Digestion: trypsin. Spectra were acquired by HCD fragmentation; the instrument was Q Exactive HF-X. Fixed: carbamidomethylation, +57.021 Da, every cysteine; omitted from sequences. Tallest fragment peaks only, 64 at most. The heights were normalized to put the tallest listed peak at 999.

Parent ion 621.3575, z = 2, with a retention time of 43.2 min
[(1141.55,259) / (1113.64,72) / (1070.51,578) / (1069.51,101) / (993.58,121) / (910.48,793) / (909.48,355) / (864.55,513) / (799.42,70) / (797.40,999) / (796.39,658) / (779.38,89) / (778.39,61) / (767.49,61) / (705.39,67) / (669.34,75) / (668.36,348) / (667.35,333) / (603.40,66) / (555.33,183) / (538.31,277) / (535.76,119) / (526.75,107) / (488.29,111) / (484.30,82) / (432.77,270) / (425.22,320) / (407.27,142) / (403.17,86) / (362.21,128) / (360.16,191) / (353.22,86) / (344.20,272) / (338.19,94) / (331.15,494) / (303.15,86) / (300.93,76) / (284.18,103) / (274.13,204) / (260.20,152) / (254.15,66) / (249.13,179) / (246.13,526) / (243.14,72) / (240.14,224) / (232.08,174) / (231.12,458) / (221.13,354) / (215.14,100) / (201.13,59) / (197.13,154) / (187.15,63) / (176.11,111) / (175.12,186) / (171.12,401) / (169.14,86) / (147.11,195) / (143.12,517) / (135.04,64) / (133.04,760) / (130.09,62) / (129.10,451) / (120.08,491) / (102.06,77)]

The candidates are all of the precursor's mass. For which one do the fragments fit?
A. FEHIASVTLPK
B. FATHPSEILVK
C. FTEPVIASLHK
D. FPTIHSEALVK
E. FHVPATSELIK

FTEPVIASLHK, labeled C.

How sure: very strong, 99%
Fragment annotation:
m/z 102.06: immonium E
m/z 120.08: immonium F
m/z 129.10: y1-H2O+
m/z 130.09: y1-NH3+
m/z 147.11: y1+
m/z 221.13: a2+
m/z 231.12: b2-H2O+
m/z 249.13: b2+
m/z 284.18: y2+
m/z 338.19: SLH internal
m/z 360.16: b3-H2O+
m/z 432.77: y8++
m/z 484.30: y4+
m/z 488.29: y9-H2O++
m/z 538.31: y5-NH3+
m/z 555.33: y5+
m/z 767.49: y7+
m/z 864.55: y8+
m/z 993.58: y9+